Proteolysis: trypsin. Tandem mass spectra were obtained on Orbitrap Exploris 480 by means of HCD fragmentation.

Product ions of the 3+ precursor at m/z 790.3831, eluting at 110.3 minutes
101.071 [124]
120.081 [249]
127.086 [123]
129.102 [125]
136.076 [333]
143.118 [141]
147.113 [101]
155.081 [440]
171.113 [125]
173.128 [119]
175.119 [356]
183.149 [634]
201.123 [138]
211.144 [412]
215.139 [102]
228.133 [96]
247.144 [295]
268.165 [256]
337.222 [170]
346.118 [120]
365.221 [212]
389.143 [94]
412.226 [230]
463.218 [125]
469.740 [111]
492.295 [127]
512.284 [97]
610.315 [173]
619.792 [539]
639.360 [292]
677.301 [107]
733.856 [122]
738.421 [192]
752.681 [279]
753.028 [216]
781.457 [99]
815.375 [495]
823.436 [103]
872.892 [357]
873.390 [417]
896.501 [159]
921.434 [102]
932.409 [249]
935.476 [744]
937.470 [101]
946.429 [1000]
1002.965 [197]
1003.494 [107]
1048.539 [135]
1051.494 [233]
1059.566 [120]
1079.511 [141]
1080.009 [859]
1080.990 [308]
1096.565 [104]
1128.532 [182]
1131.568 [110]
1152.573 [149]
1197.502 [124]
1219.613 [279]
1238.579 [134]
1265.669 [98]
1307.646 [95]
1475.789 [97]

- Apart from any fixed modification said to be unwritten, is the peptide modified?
  No, there is none to report.

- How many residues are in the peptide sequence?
  Number of residues: 21.

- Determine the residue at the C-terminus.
  R, that is, arginine.

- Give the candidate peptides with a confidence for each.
  LPGPIFDYIDGGADDEVTYRR
Assignment confidence: very strong, 99%

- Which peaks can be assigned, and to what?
  * 120.08 = imm. F
* 127.09 = int PG-CO
* 136.08 = imm. Y
* 155.08 = int PG
* 173.13 = int VT-CO
* 175.12 = y1
* 183.15 = a2
* 201.12 = int VT
* 211.14 = b2
* 268.17 = b3
* 337.22 = a4
* 365.22 = b4
* 412.23 = y6^2
* 469.74 = y7^2
* 512.28 = int PGPIF
* 619.79 = y11^2
* 677.30 = y12^2
* 733.86 = y13^2
* 815.38 = y14^2
* 823.44 = y6
* 872.89 = y15^2
* 873.39 = y15^2 iso1
* 921.43 = y7-NH3
* 946.43 = y16^2
* 1002.97 = y17^2
* 1051.49 = y18^2
* 1080.01 = y19^2
* 1128.53 = y20^2
* 1131.57 = b10
* 1238.58 = y11